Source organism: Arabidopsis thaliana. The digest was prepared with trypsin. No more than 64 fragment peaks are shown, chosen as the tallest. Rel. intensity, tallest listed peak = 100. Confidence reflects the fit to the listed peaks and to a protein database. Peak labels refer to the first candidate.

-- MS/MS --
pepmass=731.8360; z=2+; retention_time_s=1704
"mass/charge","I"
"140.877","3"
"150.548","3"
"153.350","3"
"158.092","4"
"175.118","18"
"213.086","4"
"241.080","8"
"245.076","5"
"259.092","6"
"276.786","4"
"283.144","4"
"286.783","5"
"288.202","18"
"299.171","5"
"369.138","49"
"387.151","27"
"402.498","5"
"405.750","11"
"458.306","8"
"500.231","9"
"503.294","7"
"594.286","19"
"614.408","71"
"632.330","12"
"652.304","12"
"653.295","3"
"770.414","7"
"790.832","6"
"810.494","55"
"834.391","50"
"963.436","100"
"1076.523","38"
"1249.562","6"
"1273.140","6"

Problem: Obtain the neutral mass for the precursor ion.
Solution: 1461.657 Da, i.e. (m/z − 1.00728) × 2.

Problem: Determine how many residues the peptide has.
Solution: Length: 12 residues.

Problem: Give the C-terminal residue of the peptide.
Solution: The residue is arginine (R).

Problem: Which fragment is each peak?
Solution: y8 963.436 | y7 834.391 | b3-H2O 369.138 | y9 1076.523 | b3 387.151 | y10-NH3²⁺ 594.286 | y1 175.118 | y5 632.330 | b4 500.231 | b2-H2O 241.080 | y4 503.294 | b2 259.092 | internal-DE 245.076 | y1-NH3 158.092

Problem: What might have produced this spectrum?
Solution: EEQIESDEAKER
Conf.: 0.99

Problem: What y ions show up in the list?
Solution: y1, y4, y5, y7, y8 and y9.

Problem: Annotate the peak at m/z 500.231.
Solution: The peak at m/z 500.231 is b4: the first 4 residues (EEQI), charge 1+.